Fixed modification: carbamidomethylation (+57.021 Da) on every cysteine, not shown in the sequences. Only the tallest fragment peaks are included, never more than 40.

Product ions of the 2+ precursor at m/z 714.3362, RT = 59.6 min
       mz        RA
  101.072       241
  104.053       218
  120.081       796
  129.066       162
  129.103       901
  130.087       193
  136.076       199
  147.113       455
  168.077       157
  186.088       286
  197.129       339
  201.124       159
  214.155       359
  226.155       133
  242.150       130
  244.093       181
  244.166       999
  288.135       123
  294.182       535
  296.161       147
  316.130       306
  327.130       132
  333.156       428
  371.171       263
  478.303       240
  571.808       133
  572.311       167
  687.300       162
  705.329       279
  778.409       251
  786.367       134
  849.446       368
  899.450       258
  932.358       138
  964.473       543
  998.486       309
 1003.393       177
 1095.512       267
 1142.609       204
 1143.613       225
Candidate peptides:
#1 QGFMDANADAIFK (0.99)
Modifications: none
Intensity explained: 58%
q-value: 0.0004
Protein match: Acetylcholinesterase-like (LOC116305866, A0A6P8J1W5)
Measured neutral mass: 1426.658 Da
Order not fixed by the main ion series: Q1-G2, N7-D9, A10-I11
Interpreted peaks: 101.072 is a1, 104.053 is imm. M, 120.081 is imm. F, 129.103 is y1-H2O, 130.087 is y1-NH3, 147.113 is y1, 168.077 is b2-H2O, 186.088 is b2, 294.182 is y2, 316.130 is b3-NH3, 333.156 is b3, 478.303 is y4, 705.329 is parent-H2O++, 778.409 is y7, 849.446 is y8, 932.358 is b9-H2O, 964.473 is y9, 1003.393 is b10-H2O, 1095.512 is y10

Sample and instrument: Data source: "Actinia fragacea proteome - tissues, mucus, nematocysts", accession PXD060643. This sample is of Actinia fragacea origin. Conditions of this sample: extract: SDT buffer protein extract, trypsin digest. Protease used: trypsin. Acquisition: HCD on Q Exactive HF.